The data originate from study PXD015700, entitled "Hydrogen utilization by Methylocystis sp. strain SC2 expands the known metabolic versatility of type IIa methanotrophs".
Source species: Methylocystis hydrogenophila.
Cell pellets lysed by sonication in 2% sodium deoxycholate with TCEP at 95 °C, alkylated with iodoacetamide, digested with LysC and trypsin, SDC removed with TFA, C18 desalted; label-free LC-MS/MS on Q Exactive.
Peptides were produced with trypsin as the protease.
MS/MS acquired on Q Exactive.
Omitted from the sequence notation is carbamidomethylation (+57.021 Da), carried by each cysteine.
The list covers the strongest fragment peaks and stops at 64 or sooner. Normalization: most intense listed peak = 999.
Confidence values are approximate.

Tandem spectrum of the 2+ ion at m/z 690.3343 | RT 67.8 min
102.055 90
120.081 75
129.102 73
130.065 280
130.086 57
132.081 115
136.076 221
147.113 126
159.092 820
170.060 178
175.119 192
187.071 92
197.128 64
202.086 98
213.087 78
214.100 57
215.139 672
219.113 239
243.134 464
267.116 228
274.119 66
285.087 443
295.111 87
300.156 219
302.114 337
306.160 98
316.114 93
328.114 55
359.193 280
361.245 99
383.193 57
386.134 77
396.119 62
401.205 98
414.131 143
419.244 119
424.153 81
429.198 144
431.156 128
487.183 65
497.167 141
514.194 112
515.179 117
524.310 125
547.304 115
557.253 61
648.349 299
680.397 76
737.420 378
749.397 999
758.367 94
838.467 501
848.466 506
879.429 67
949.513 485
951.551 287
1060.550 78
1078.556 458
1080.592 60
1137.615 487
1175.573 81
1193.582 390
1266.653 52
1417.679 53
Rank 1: WDETVTTQLMR (0.99)
Modified residues: none
Chemical formula: C59H94N16O20S
Explained intensity: 41%
Source protein: Protein translocase subunit SecA (secA, A0A3G8M881)
Residues: 834-844
Precursor neutral mass: 1378.654 Da
Residues whose order the peaks leave open: none
Fragment ions:
ion	m/z
y6	749.40
W immonium	159.09
y7	848.47
y8	949.51
y9	1078.56
y10	1193.58
b2	302.11
y5	648.35
y1	175.12
b3	431.16
y3	419.24
y4	547.30
b4-H2O	514.19
y2	306.16
E immonium	102.06
y10-H2O	1175.57
y9-H2O	1060.55
a2	274.12
Probable co-eluting peptide: LEGELTGGVYTLK (2+), giving y1 147.11, b2 243.13, b3 300.16, y3 361.25, b4 429.20, y4 524.31, y6 680.40, y7 737.42, y8 838.47, y9 951.55, y10 1080.59, y11 1137.62, y12 1266.65